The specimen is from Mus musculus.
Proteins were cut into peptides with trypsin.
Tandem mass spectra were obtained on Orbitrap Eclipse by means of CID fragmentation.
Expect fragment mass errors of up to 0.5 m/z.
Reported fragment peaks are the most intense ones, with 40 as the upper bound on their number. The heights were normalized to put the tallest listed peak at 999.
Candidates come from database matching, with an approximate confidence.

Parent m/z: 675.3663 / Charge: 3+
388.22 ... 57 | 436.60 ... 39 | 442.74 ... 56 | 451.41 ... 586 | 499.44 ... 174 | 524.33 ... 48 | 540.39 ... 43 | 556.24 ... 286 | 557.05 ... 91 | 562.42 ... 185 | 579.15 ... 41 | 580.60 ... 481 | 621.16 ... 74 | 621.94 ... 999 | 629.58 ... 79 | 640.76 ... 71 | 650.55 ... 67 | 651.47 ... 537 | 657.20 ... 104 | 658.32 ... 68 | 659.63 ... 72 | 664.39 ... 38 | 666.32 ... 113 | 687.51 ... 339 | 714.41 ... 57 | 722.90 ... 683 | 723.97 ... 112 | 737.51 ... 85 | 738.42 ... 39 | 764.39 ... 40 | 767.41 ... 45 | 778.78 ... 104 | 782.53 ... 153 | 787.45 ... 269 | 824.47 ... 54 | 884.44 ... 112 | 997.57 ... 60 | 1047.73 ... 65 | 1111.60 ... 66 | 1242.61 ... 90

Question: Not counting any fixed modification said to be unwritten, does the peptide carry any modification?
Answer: Yes, the peptide carries a TMTpro tag on the N-terminus and a TMTpro tag on K12.

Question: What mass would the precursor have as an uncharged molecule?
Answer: It is 2023.077 Da, since (m/z − 1.00728) × 3 gives that value.

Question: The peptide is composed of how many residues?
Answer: Number of residues: 12.

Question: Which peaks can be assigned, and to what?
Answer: 451.41 y1+ | 580.60 y2+ | 651.47 y3+ | 782.53 y4+ | 666.32 b3+ | 884.44 b5+ | 997.57 b6+ | 499.44 b6++ | 1111.60 b7+ | 556.24 b7++ | 1242.61 b8+ | 621.94 b8++ | 687.51 b9++ | 722.90 b10++ | 787.45 b11++ | 764.39 y4-H2O+ | 778.78 b11-H2O++ | 737.51 b4+ or y10++

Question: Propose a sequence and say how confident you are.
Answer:
1) [TMTpro]-VFDAFLNMMAEK[TMTpro], 99%

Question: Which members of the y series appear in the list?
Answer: y1, y2, y3 and y4.

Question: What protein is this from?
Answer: Phosphatidylinositol 4-kinase alpha (Pi4ka, E9Q3L2), residues 946 to 957.

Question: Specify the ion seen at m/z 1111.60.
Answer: The peak at m/z 1111.60 is assigned to b7+, which represents the first 7 residues (VFDAFLN), charge 1+.

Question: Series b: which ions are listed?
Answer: b3, b5, b6, b7, b8, b9, b10 and b11.